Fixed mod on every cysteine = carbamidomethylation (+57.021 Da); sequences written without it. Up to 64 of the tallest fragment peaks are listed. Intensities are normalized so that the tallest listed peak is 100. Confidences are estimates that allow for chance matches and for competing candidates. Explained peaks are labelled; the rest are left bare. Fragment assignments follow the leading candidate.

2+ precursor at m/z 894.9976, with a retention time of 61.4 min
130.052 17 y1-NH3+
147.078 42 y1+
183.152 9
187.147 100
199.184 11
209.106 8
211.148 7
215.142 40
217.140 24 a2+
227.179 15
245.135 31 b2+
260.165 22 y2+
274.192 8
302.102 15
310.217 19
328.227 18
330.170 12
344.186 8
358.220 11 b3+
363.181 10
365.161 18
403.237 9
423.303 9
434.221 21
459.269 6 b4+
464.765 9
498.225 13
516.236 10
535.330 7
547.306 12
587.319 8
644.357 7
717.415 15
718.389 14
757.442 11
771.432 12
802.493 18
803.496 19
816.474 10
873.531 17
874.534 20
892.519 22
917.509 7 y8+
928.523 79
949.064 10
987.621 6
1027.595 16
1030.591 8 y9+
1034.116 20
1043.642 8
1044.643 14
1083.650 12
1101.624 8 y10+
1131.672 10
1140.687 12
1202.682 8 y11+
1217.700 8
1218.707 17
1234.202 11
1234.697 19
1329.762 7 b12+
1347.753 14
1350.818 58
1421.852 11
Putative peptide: MILTQTALTKVEEALQ
How sure: 0.90
Formula: C78H137N19O26S | Precursor mass error: +5.8 ppm | Stretches of unproven order: M1-I2, T9-E12, E13-A14
Likely interfering peptide: IITIESSGIAPAVFAGLK, charge 2, m/z 894.03; its peaks: b2+ 227.179, b3+ 328.227, y5+ 535.330, y8+ 802.493, y9+ 873.531, y11+ 1043.642, y13+ 1217.700

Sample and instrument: Enzyme: trypsin. Acquisition: HCD on Q Exactive HF-X.